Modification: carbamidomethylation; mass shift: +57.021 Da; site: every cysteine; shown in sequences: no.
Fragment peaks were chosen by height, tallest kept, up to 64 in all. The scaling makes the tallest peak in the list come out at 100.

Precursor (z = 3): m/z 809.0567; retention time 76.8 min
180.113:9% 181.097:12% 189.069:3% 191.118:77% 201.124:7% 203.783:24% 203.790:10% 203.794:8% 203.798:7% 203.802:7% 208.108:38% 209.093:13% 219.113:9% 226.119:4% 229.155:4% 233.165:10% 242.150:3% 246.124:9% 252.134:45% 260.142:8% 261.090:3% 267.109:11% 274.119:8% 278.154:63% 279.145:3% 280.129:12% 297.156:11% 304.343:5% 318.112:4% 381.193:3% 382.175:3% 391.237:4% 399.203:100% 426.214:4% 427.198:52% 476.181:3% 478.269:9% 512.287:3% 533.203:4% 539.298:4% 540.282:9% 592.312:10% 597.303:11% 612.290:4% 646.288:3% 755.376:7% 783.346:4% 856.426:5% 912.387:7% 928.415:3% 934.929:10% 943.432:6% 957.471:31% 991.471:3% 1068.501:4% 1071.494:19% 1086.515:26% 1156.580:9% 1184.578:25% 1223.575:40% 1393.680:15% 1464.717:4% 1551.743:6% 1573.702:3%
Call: QPAFLGMESAGIHETTYNSIMK - 99%
PTMs: none
Formula: C106H165N27O34S2
Monoisotopic mass: 2424.1454 Da
Intensity explained: 66%
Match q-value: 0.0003
Measured neutral mass: 2424.148 Da
Residues the ladder does not order: Q1-P2, G6-E8, G11-I12, M21-K22
Labelled peaks: 191.118 = internal AF-28, 278.154 = y2, 427.198 = b4-17, 1223.575 = y10, 208.108 = b2-18, 957.471 = y8, 1086.515 = y9, 1184.578 = b12-18, 1071.494 = b11-18, 1393.680 = y12, 209.093 = b2-17, 280.129 = b3-17, 597.303 = b6-17, 267.109 = internal HE, 297.156 = b3, 592.312 = y5, 934.929 = y17^2, 219.113 = internal AF, 478.269 = y4, 540.282 = b5-17, 260.142 = y2-18, 201.124 = internal SI, 755.376 = y6, 1551.743 = y14, 943.432 = b9-18, 856.426 = y7, 612.290 = y10^2, 1068.501 = y9-18, 226.119 = b2, 539.298 = b5-18, 318.112 = internal GME, 1464.717 = y13, 426.214 = b4-18, 391.237 = y3, 189.069 = internal GM, 261.090 = internal ME, 991.471 = y18^2, 242.150 = internal AGI, 279.145 = b3-18

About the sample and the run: The peptides result from digestion with trypsin. MS instrument: Q Exactive.